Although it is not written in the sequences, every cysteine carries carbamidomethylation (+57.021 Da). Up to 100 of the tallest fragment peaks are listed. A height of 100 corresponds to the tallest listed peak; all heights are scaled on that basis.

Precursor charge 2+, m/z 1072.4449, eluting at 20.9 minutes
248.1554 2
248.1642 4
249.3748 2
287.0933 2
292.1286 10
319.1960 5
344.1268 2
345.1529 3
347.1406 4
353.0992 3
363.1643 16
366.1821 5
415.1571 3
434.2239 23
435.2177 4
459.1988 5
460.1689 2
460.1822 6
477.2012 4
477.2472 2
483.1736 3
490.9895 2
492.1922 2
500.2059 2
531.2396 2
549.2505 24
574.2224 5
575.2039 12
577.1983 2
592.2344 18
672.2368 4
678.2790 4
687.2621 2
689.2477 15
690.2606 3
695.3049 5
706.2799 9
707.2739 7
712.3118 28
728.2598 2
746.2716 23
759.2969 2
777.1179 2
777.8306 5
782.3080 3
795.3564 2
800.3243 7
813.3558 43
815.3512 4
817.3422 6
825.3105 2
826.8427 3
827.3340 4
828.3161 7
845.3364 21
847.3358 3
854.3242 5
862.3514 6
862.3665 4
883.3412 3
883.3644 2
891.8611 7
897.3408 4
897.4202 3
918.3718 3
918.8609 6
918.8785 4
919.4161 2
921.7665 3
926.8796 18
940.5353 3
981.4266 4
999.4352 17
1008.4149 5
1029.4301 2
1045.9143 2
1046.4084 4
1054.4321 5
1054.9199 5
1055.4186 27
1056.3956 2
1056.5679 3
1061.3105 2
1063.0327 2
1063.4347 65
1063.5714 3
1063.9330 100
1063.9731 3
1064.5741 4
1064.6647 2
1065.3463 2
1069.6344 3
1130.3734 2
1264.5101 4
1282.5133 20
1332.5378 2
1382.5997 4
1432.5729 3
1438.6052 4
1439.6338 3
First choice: QYANDNGVD[Dehydrated]GEWTYDDATK, weak, 60%; alternatively QYANDNGVDGE[Dehydrated]WTYDDATK, very weak, 25%; alternatively something else, very weak, 15%
The site of the modification is ambiguous.
Species: Streptococcus sp.
Precursor neutral mass: 2142.875 Da
Fragment annotation (top candidate): 292.1286 is b2; 319.1960 is y3; 345.1529 is b3-H2O; 363.1643 is b3; 415.1571 is internal-ANDN; 434.2239 is y4; 459.1988 is b4-H2O; 460.1822 is b4-NH3; 477.2012 is b4; 531.2396 is y5-H2O; 549.2505 is y5; 574.2224 is b5-H2O; 575.2039 is b5-NH3; 592.2344 is b5; 678.2790 is a6; 689.2477 is b6-NH3; 706.2799 is b6; 712.3118 is y6; 746.2716 is b7-NH3; 795.3564 is y7-H2O; 813.3558 is y7; 845.3364 is b8-NH3; 862.3665 is b8; 918.3718 is y17-NH3^2+; 918.8785 is y17-NH3^2+ isotope; 926.8796 is y17^2+; 981.4266 is y8-H2O; 999.4352 is y8; 1008.4149 is y18^2+; 1063.4347 is prec-H2O^2+; 1063.9330 is prec-NH3^2+; 1264.5101 is y11-H2O; 1282.5133 is y11; 1432.5729 is b13; 1438.6052 is y13

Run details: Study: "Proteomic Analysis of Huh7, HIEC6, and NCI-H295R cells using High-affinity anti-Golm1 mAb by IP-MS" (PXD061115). organism=Homo sapiens. Recorded for this sample: strain: NCI-H295R; treatment: anti-Golm1 (GP73) antibody pull-down; extract: immunoprecipitation. The digestion used trypsin. Instrument | Bruker Daltonics timsTOF series.